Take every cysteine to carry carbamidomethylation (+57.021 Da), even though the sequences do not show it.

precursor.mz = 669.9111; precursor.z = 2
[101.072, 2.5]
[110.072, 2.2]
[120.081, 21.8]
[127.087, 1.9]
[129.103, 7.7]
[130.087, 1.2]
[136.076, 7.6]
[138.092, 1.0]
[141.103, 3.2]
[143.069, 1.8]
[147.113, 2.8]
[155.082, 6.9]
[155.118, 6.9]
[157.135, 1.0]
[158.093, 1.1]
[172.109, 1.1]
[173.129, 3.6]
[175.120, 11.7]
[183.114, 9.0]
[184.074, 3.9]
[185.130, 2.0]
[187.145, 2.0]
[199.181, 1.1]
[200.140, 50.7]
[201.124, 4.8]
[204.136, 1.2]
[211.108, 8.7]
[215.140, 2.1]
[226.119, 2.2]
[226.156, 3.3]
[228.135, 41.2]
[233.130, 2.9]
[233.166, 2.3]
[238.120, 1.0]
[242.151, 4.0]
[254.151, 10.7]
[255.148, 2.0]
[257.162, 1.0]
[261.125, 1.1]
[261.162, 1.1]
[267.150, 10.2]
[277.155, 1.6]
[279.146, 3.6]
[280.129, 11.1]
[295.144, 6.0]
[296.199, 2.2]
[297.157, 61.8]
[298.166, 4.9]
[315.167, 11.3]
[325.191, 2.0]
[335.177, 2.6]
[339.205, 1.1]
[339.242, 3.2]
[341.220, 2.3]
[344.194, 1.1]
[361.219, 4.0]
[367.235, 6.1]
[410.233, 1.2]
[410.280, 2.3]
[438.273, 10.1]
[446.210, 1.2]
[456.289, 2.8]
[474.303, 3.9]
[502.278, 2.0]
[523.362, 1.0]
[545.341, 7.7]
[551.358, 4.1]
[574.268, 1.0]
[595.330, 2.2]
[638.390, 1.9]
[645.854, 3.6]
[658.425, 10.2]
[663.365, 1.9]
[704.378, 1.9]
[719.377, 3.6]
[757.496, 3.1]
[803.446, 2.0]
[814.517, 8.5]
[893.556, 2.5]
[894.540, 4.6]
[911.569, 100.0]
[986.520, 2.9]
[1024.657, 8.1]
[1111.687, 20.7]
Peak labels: 127.087 is int(PG-CO) | 155.082 is int(PG) | 157.135 is int(LA-CO) | 158.093 is y1-NH3 | 173.129 is int(LS-CO) | 175.120 is y1 | 183.114 is int(LS-H2O) | 185.130 is int(LA) | 200.140 is a2 | 201.124 is int(LS) | 211.108 is b2-NH3 | 228.135 is b2 | 254.151 is int(PGV) | 257.162 is y2-NH3 | 297.157 is b3-H2O | 315.167 is b3 | 341.220 is int(GVLA) | 344.194 is y3-NH3 | 361.219 is y3 | 367.235 is int(LPGV) | 438.273 is int(PGVLA) | 456.289 is y9++ | 474.303 is y4 | 545.341 is y5 | 551.358 is int(PGVLAI) | 658.425 is y6 | 757.496 is y7 | 814.517 is y8 | 893.556 is y9-H2O | 894.540 is y9-NH3 | 911.569 is y9 | 1024.657 is y10 | 1111.687 is y11
Proposed sequence: NLSLPGVLAISVR (99%)
Precursor error: +3.4 ppm | Backbone bonds with an ion: 10 of 12 | Observed mass: 1337.808 Da

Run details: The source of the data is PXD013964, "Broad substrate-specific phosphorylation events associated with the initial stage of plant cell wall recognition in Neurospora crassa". Taxon: Neurospora crassa. The study asks how Neurospora crassa changes protein phosphorylation in the first minutes after sensing plant cell wall-related sugars. Sucrose-grown wild-type mycelium was starved briefly, then shifted for 2 min to D-galacturonic acid plus L-rhamnose, D-glucose, D-xylose, cellobiose or glucomannodextrins, or kept for 1 h without carbon, with 4 biological replicates. Global proteome and IMAC-enriched phosphoproteome were measured label-free. Conditions of this sample: strain: FGSC 2489; genotype: wild type; medium: Vogel's salts, pre-grown on 2% sucrose; treatment: cellobiose; dose: 0.5%; time: 2 minute. The peptides result from digestion with trypsin. The spectra were recorded on Q Exactive.